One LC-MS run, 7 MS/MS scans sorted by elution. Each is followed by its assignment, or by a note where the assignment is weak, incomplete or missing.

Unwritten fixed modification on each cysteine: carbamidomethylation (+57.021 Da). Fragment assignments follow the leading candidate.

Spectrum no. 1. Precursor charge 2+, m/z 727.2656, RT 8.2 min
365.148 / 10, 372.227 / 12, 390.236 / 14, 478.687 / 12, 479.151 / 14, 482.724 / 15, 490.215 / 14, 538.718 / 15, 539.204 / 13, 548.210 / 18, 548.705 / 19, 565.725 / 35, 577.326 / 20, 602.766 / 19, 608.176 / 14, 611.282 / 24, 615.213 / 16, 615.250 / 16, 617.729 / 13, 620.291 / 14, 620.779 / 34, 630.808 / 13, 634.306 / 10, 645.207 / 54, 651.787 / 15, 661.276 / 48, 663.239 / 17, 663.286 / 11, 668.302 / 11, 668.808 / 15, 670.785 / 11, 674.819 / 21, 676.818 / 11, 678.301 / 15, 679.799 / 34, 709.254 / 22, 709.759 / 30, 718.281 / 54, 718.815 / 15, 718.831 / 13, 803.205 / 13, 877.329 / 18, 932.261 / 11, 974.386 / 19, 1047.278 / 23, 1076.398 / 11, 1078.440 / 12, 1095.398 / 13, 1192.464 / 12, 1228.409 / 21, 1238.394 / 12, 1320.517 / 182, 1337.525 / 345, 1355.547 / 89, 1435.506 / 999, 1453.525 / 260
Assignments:
ion	m/z
y_3	390.236
y_5	634.306
y_6	877.329
y_7	974.386
y_9	1228.409
y_10++	663.239
y_3-H2O	372.227
y_7-H2O++	478.687
y_9-H3PO4++	565.725
b_6-NH3	803.205
b_7-NH3	932.261
b_8-NH3	1047.278
b_10-H2O++	645.207
prec	1453.525
Assignment: QPSS[Phospho]PY[Phospho]EDKDK
Chance of being right: 45%
Other contenders: QPS[Phospho]SPY[Phospho]EDKDK, probability 45%
The site of the modification is ambiguous.

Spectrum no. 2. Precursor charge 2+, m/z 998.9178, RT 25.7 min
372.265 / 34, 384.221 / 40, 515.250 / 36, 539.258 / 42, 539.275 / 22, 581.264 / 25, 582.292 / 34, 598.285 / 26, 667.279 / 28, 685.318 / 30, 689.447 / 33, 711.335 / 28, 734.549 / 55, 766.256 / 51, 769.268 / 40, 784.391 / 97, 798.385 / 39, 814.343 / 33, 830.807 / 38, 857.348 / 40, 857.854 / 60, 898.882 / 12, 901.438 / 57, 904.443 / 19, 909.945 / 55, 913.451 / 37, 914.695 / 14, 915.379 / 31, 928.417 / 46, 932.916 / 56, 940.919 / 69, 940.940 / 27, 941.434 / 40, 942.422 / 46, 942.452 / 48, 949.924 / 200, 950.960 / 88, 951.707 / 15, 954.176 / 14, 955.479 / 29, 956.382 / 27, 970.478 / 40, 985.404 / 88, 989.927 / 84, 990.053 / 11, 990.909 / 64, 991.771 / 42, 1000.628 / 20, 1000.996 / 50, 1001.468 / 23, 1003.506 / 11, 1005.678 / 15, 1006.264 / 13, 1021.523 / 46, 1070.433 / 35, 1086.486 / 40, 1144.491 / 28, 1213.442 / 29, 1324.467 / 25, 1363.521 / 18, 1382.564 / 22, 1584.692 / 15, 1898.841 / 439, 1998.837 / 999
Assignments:
ion	m/z
y_3	372.265
y_4	539.258
y_7	913.451
y_8	970.478
b_5	515.250
y_11-H2O	1363.521
b_6-H2O	598.285
b_7-H3PO4	685.318
b_7-NH3	766.256
b_8-H3PO4	814.343
prec-H3PO4++	949.924
prec-H2O++	989.927
Assignment: GNIETTS[Phospho]EDGQVFS[Phospho]PKK
Chance of being right: 70%
Other contenders: GNIETT[Phospho]SEDGQVFS[Phospho]PKK, probability 20%
The site of the modification is ambiguous.

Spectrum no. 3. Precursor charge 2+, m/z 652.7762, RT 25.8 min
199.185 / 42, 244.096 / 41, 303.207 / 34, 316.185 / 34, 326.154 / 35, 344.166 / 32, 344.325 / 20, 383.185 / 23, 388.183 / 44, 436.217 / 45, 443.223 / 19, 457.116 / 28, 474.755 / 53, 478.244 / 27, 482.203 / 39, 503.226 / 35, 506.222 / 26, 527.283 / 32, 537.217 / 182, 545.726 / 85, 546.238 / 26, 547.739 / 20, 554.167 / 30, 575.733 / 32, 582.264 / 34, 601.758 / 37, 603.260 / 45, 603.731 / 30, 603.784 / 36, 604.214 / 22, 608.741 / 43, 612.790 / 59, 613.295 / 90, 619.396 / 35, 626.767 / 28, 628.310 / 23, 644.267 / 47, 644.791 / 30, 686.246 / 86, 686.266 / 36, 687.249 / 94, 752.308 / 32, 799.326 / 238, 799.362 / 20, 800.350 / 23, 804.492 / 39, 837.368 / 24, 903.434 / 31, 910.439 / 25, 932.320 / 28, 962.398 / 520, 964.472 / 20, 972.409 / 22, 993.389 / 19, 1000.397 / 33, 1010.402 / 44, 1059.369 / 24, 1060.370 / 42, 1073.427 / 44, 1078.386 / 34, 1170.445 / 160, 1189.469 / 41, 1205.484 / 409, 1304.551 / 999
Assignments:
ion	m/z
y_3	443.223
y_4	686.246
y_5	799.326
y_6	962.398
y_7++	545.726
y_8	1205.484
b_4	506.222
y_7-NH3	1073.427
y_7-NH3++	537.217
prec-H3PO4++	603.784
prec-NH3++	644.267
prec	1304.551
Assignment: VDQYLY[Phospho]HMR
Chance of being right: 99%
Molecular formula: C55H82N15O18PS
Monoisotopic mass: 1303.5421 Da
Backbone bonds with an ion: 6 of 8
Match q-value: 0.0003

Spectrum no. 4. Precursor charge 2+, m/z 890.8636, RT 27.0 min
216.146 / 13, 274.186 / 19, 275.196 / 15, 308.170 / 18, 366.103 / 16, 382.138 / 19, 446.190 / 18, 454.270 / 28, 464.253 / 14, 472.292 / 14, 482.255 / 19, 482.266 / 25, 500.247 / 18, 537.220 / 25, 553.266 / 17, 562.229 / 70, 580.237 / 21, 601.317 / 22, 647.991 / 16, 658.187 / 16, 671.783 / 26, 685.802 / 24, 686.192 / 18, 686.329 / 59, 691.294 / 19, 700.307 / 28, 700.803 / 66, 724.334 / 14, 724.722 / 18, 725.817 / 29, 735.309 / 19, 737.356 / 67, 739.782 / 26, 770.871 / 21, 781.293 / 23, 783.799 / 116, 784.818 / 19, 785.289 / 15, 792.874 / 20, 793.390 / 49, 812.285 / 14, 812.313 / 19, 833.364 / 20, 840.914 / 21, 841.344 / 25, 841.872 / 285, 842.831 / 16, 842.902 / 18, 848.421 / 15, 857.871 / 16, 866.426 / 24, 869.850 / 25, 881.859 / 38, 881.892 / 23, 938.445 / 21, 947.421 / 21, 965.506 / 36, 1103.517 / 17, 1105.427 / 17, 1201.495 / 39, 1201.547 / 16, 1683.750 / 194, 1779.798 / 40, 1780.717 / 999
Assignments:
ion	m/z
y_2	274.186
y_6	737.356
y_10	1201.495
y_12++	700.307
y_13++	783.799
b_3	382.138
b_5	580.237
y_4-NH3	500.247
y_10-H3PO4	1103.517
y_12-H2O++	691.294
b_5-H3PO4	482.266
b_5-H2O	562.229
prec-H3PO4++	841.872
prec-H2O++	881.859
prec	1780.717
Assignment: TLS[Phospho]PTPS[Phospho]AEGYQDVR
Chance of being right: 80%

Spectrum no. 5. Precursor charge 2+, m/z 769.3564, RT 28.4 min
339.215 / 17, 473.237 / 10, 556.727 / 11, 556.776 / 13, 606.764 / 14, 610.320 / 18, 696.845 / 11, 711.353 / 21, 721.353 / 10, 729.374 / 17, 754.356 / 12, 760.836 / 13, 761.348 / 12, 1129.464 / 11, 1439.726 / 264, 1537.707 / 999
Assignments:
ion	m/z
y_5	610.320
b_9	1129.464
y_6-H2O	721.353
b_3-H3PO4	339.215
b_9-NH3++	556.727
prec-NH3++	760.836
prec	1537.707
Assignment: RLS[Phospho]SQFENSVYK
Chance of being right: 65%
Other contenders: RLSS[Phospho]QFENSVYK, probability 25%
The site of the modification is ambiguous.

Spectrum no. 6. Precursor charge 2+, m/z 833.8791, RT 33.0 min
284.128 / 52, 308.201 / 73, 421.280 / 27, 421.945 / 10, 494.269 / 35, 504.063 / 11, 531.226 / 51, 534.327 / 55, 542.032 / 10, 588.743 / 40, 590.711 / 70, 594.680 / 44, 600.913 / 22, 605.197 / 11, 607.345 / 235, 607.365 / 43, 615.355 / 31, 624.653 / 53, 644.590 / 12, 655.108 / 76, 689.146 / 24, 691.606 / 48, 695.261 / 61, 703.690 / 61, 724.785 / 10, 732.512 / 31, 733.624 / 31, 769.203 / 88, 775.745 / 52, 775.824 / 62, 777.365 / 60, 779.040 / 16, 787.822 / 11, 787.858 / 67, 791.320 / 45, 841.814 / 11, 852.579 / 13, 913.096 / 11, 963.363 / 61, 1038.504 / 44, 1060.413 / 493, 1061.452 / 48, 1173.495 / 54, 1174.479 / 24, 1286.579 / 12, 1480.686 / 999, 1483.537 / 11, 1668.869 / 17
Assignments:
ion	m/z
y_8	963.363
y_9	1060.413
y_10	1173.495
y_11	1286.579
y_13	1480.686
b_3	284.128
b_5	494.269
b_6	607.345
int(PPLL)	421.280
Assignment: DAPPLLPSDTGQGY[Phospho]R
Chance of being right: 85%
Molecular formula: C69H108N19O27P
Monoisotopic mass: 1665.7400 Da
Backbone bonds with an ion: 6 of 14

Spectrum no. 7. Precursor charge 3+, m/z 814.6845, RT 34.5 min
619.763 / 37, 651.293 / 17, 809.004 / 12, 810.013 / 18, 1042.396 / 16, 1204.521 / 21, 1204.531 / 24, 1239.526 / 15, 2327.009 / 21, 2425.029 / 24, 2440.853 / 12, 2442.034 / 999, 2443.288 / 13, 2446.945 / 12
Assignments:
ion	m/z
y_8	1042.396
y_10++	619.763
y_20	2327.009
b_11	1204.521
b_12++	651.293
prec-NH3+++	809.004
prec	2442.034
Assignment: DSFDDRGPSLNPVLDY[Phospho]DHGSR
Chance of being right: 50%
Other contenders: DSFDDRGPSLNPVLDYDHGS[Phospho]R, probability 10%
The site of the modification is ambiguous.

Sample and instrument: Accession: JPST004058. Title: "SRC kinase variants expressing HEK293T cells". The sample originates from Homo sapiens. Experimental condition: strain: HEK293T; material: cell lysate; extract: TiO2 phosphopeptide enrichment. Proteolysis was carried out with trypsin.